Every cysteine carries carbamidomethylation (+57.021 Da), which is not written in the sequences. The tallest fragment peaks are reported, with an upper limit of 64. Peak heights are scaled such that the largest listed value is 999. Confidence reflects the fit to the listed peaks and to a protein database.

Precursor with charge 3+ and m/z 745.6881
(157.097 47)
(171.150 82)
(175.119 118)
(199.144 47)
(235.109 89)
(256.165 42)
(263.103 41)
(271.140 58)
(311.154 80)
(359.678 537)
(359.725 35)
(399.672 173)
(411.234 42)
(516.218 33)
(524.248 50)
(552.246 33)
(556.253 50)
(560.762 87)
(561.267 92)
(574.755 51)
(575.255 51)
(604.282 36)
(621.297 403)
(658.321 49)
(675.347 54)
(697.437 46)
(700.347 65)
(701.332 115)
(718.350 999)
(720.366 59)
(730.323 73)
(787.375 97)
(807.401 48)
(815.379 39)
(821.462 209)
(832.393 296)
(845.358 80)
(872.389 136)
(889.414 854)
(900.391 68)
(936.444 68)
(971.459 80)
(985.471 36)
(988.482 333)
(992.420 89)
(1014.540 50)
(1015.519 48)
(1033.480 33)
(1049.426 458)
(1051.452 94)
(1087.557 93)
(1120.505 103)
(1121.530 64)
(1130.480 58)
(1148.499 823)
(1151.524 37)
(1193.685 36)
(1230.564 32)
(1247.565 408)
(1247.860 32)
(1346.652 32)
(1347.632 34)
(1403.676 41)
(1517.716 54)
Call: DFTTQHDFGVVVGNPPYGER
ID confidence: secure
Alternatives: none
Modifications: none; Molecular formula: C100H143N27O32; Theoretical neutral mass: 2234.0392 Da; Cleavages seen: 14 of 19; Measured neutral mass: 2234.042 Da
Peaks accounted for: 157.097 internal GV, 171.150 internal VV-CO, 175.119 y1, 199.144 internal VV, 235.109 a2, 256.165 internal GVV, 263.103 b2, 271.140 internal VGN, 311.154 y5 2+, 359.678 y6 2+, 516.218 b9-H2O 2+, 524.248 y4, 574.755 b10 2+, 575.255 b5-H2O, 604.282 y5-NH3, 621.297 y5, 658.321 y18 3+, 700.347 y6-H2O, 701.332 y6-NH3, 718.350 y6, 730.323 b6, 815.379 y7-NH3, 832.393 y7, 845.358 b7, 872.389 y8-NH3, 889.414 y8, 936.444 y17 2+, 971.459 y9-NH3, 988.482 y9, 992.420 b8, 1049.426 b9, 1087.557 y10, 1120.505 a10, 1130.480 b10-H2O, 1148.499 b10, 1230.564 b11-NH3, 1247.565 b11, 1346.652 b12, 1403.676 b13, 1517.716 b14

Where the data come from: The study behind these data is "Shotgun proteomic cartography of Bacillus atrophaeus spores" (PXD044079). The origin of the sample is Bacillus atrophaeus ATCC 9372. Recorded for this sample: strain: ATCC 9372; material: spores; extract: SDS-PAGE single band, trypsin digest. Digestion enzyme: trypsin. Instrument = Q Exactive HF.